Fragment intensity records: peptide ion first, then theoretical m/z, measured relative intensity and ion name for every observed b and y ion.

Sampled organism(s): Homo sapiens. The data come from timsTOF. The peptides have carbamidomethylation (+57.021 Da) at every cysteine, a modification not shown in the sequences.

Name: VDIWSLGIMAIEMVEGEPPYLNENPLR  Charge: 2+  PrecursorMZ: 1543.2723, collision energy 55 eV
499.299 54 y4
742.384 100 y6
855.468 94 y7
884.488 56 b8
1086.565 73 b10
1199.649 47 b11
1212.637 47 y10

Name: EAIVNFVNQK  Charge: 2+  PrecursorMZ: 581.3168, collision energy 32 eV
275.171 14 y2
314.171 9 b3
389.214 14 y3
413.239 8 b4
488.283 32 y4
635.351 10 y5
674.351 11 b6
749.394 100 y6
773.419 9 b7
848.462 60 y7
961.547 14 y8
1015.521 4 b9
1032.584 6 y9

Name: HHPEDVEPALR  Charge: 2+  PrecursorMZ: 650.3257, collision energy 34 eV
275.125 60 b2
456.293 20 y4
616.247 26 b5
684.404 66 y6
844.358 31 b7
928.473 20 y8
1012.448 23 b9
1025.526 100 y9

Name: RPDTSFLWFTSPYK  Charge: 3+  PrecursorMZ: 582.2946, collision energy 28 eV
310.176 54 y2
407.229 44 y3
409.214 78 b7 2+
464.732 81 y7 2+
494.261 63 y4
502.253 64 b8 2+
557.268 82 b5
595.309 44 y5
669.828 55 b11 2+
704.336 68 b6
742.377 48 y6
817.420 100 b7
928.456 42 y7
1003.500 50 b8
1041.540 34 y8
1150.568 70 b9
1188.609 41 y9

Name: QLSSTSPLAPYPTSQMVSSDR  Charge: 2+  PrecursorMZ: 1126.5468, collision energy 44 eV
416.214 26 b4
464.210 50 y4
604.294 100 b6
814.430 85 b8
885.468 23 b9
1107.510 28 y10
1145.584 27 b11
1367.626 43 y12
1438.663 17 y13
1648.800 19 y15

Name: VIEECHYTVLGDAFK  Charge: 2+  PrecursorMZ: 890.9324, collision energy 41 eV
294.181 64 y2
365.218 73 y3
471.245 54 b4
537.267 81 y5
631.276 25 b5
650.351 30 y6
749.419 100 y7
850.467 31 y8
1013.530 36 y9
1032.446 29 b8
1131.514 78 b9
1310.620 54 y11
1416.646 34 b12

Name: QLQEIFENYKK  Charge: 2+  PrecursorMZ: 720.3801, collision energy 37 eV
242.150 100 b2
275.208 37 y2
370.208 12 b3
438.271 27 y3
499.251 10 b4
552.314 26 y4
612.335 33 b5
681.357 30 y5
759.404 19 b6
828.425 88 y6
888.446 44 b7
941.509 43 y7
1070.552 15 y8
1165.552 9 b9
1198.610 11 y9
1311.694 16 y10

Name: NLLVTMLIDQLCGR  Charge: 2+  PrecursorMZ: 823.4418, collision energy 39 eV
228.134 34 b2
232.140 18 y2
341.218 100 b3
392.171 36 y3
440.287 48 b4
505.255 31 y4
541.334 60 b5
633.314 16 y5
672.375 42 b6
748.341 35 y6
785.459 20 b7
861.425 26 y7
898.543 27 b8
974.509 24 y8
1105.549 22 y9
1206.597 42 y10
1305.665 21 y11
1418.749 19 y12

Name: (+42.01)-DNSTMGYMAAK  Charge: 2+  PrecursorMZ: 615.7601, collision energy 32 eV
218.150 53 y2
272.088 29 b2
289.187 64 y3
359.120 43 b3
420.228 45 y4
583.291 21 y5
591.208 32 b5
640.312 100 y6
648.229 28 b6
771.353 78 y7
811.293 23 b7
872.400 59 y8
959.432 26 y9

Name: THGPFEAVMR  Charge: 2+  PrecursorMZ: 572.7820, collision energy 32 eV
239.114 75 b2
296.135 66 b3
476.265 24 y4
540.257 35 b5
605.308 31 y5
669.299 46 b6
752.376 27 y6
839.405 48 b8
849.429 32 y7
906.450 100 y8
970.445 43 b9

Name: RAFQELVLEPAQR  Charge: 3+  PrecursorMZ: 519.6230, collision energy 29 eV
316.661 57 b5 2+
373.203 51 b6 2+
374.215 39 y3
463.277 40 y8 2+
471.267 100 y4
503.272 58 b4
592.327 91 b10 2+
600.310 96 y5
627.846 48 b11 2+
632.315 35 b5
713.394 77 y6
745.399 80 b6
812.462 79 y7
844.468 60 b7
957.552 40 b8
1086.594 32 b9